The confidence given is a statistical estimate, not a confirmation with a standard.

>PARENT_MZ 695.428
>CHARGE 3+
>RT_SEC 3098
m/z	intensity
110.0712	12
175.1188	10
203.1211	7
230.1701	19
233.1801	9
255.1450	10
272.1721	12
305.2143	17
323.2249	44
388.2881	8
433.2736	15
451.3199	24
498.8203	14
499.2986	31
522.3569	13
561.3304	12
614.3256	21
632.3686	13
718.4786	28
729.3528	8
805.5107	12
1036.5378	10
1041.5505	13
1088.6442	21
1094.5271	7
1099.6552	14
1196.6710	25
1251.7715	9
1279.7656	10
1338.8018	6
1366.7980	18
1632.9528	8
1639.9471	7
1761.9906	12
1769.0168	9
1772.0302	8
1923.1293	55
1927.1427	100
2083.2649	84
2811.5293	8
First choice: (+304.21)-SATK(+304.21)PWSPVAK(+304.21)
Confidence: near certain, 99%
Backbone bonds with an ion: 5 of 10
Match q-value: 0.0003
From protein: Sperm antigen with calponin homology and coiled-coil domains 1 (Specc1, A0A0G2K5D7)
Position in protein: 3-13
Labelled peaks:
y1 +K(+304.21): 451.32
y2 +A: 522.36
y4 +PV: 718.48
y5 +S: 805.51
y7 +PW: 1088.64
b4(2+): 498.82
b6 +PW: 1279.77
b7 +S: 1366.80
a6: 1251.77
a7: 1338.80
tag ion: 305.21

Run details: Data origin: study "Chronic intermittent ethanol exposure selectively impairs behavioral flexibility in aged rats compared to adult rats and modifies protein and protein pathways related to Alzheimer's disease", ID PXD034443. Taxonomy: Rattus norvegicus. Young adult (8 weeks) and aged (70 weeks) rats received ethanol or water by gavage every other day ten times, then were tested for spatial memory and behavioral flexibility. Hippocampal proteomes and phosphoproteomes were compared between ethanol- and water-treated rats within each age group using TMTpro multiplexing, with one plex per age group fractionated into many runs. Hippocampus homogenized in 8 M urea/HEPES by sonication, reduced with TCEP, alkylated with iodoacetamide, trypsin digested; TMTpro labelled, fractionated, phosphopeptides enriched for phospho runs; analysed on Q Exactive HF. Experimental condition: material: hippocampus; time: young adult (8 weeks old at start); tmt mix: ethanol gavage and water gavage rats; fraction: 21. The peptides result from digestion with trypsin. Spectrometer: Q Exactive HF.